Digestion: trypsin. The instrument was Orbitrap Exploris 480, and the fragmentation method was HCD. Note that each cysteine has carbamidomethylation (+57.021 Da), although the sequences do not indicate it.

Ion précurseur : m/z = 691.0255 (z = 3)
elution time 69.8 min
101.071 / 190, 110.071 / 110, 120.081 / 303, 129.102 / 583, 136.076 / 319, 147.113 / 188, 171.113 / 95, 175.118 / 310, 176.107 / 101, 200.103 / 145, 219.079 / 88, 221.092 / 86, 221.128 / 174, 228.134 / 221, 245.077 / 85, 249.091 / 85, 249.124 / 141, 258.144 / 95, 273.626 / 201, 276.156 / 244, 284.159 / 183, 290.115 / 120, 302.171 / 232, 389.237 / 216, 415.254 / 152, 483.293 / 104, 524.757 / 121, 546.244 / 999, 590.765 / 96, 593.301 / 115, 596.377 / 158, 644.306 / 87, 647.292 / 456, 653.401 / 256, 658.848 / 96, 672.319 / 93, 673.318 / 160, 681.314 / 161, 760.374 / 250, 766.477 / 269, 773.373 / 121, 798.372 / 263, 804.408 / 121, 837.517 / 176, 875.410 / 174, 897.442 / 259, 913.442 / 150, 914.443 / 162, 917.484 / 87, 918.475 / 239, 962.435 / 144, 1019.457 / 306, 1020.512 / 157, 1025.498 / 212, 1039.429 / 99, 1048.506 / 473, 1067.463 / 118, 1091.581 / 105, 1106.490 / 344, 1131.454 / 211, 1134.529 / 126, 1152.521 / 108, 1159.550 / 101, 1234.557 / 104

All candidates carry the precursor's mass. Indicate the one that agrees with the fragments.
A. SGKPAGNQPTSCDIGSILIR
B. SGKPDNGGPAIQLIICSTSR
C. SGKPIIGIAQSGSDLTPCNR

C, SGKPIIGIAQSGSDLTPCNR.

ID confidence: very high
Fragment assignments: 175.118 is y1, 546.244 is y4, 273.626 is y4++, 647.292 is y5, 760.374 is y6, 875.410 is y7, 962.435 is y8, 1019.457 is y9, 1106.490 is y10, 1234.557 is y11, 483.293 is b5, 596.377 is b6, 653.401 is b7, 766.477 is b8, 837.517 is b9, 101.071 is Imm-Q
Further peaks fit a co-eluting peptide: TDRPSSPGVQPSDGVGVFDR [z=3] - 593.301 is y5, 798.372 is b8, 897.442 is b9, 1025.498 is b10, 1048.506 is y10